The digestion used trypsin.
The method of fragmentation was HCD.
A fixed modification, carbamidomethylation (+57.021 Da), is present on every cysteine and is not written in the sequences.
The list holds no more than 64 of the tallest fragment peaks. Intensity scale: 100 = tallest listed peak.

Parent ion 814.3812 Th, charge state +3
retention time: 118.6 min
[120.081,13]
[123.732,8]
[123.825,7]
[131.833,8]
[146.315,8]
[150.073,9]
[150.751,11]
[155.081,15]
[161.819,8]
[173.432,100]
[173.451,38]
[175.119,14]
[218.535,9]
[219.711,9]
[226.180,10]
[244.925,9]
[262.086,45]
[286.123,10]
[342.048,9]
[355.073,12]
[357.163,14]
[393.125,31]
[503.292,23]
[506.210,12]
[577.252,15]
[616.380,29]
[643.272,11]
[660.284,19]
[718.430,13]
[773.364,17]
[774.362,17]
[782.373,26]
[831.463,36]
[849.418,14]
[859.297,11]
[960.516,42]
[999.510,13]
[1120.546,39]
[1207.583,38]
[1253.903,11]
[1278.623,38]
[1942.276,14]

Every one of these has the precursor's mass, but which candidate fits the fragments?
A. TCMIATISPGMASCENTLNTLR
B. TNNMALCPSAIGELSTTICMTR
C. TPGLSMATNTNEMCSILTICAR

TCMIATISPGMASCENTLNTLR, labeled A. Matched b and y ions per candidate: 13 for A, 1 for B and 1 for C.

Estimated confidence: 99%
Marked peaks: 175.119 -> y1; 503.292 -> y4; 616.380 -> y5; 831.463 -> y7; 960.516 -> y8; 1120.546 -> y9; 1207.583 -> y10; 1278.623 -> y11; 782.373 -> y14++; 262.086 -> b2; 393.125 -> b3; 506.210 -> b4; 577.252 -> b5; 660.284 -> b6-H2O; 773.364 -> b7-H2O; 155.081 -> PG internal; 286.123 -> PGM internal; 357.163 -> PGMA internal